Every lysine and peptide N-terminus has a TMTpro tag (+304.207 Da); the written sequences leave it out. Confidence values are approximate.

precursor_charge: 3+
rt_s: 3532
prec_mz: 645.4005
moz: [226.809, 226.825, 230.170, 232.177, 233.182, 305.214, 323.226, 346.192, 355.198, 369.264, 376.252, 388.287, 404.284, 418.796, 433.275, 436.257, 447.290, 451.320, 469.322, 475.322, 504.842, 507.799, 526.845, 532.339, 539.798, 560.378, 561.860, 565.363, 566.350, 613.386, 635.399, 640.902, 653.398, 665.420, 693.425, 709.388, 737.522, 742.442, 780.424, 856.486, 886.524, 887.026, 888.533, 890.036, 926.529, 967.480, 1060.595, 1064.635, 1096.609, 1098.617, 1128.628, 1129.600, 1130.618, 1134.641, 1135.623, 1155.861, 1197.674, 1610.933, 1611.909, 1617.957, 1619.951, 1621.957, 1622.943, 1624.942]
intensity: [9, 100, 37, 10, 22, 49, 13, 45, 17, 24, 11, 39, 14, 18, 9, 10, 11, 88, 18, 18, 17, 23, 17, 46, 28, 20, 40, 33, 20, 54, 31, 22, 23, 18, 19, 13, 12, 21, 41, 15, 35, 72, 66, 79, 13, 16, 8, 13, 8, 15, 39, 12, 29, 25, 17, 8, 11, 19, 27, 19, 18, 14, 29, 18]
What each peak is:
451.320: y1+
566.350: y2+
665.420: y3+
926.529: y5+
1098.617: y7+
1197.674: y8+
737.522: b1+
369.264: b1++
418.796: b2++
469.322: b3++
504.842: b4++
561.860: b5++
635.399: b6++
742.442: b8++
305.214: intact tag
Proposed sequence: KVTANFVDK
Match probability: 0.99
Modified residues: only the fixed ones | Molecular formula: C70[13C]21H151N15[15N]6O23 | Theoretical neutral mass: 1933.1818 Da | Mass error: -1.1 ppm | Cleavages seen: 8 of 8 | Protein: AMP nucleosidase (amn, Q6MNL5) | Residues: 224-232 | Protein's organism: Bdellovibrio bacteriovorus | Residues the ladder does not order: none

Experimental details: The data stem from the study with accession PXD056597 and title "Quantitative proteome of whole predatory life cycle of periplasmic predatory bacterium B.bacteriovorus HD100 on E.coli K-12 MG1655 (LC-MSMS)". Derived from Bdellovibrio bacteriovorus HD100. Experimental condition: strain: HD100 and K-12 MG1655; material: cell pellet; genotype: wild type; medium: Ca/HEPES buffer. Protease for the digest: trypsin. Instrument | Orbitrap Fusion Lumos.